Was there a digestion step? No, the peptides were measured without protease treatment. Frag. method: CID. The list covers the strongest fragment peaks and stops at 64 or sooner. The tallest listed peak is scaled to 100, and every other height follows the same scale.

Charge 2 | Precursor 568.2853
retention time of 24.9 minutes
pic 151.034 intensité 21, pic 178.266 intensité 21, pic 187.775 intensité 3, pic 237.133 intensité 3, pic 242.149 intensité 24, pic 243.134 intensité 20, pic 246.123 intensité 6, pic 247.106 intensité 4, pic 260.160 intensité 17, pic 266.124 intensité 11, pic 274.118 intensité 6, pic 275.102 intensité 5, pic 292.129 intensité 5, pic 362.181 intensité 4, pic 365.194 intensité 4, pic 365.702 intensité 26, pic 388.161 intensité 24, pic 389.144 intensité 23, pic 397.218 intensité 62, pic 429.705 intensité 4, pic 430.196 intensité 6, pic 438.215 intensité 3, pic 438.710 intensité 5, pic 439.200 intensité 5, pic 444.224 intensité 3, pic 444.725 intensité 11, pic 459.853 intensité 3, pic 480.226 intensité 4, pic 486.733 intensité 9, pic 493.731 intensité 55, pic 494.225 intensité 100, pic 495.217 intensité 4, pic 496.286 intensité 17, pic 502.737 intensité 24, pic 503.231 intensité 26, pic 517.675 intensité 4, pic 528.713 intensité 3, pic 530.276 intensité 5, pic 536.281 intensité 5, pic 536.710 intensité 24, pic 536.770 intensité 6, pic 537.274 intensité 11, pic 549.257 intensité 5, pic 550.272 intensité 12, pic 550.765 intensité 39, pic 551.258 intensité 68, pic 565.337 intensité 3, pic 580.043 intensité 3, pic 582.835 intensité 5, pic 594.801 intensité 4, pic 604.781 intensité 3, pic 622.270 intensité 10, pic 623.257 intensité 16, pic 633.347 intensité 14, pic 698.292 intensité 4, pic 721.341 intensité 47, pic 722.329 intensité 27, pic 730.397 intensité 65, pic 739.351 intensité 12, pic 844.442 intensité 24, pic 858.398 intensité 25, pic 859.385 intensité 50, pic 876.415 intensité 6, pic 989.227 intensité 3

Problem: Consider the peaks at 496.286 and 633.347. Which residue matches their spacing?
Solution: It works out to 137.061, which fits histidine (H) (residue mass 137.059).

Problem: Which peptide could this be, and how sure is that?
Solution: QYNPHVHQL, probability 99%

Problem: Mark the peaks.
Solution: 260.16 [y2], 397.22 [y3], 496.29 [y4], 633.35 [y5], 730.40 [y6], 365.70 [y6(2+)], 844.44 [y7], 292.13 [b2], 739.35 [b6], 876.42 [b7], 438.71 [b7(2+)], 502.74 [b8(2+)], 242.15 [y2-H2O], 243.13 [y2-NH3], 274.12 [b2-H2O], 275.10 [b2-NH3], 388.16 [b3-H2O], 389.14 [b3-NH3], 622.27 [b5-H2O], 623.26 [b5-NH3], 721.34 [b6-H2O], 722.33 [b6-NH3], 858.40 [b7-H2O], 859.39 [b7-NH3], 429.71 [b7-H2O(2+)], 430.20 [b7-NH3(2+)], 493.73 [b8-H2O(2+)], 494.23 [b8-NH3(2+)], 237.13 [int(HV)], 266.12 [int(HQ)], 365.19 [int(VHQ)]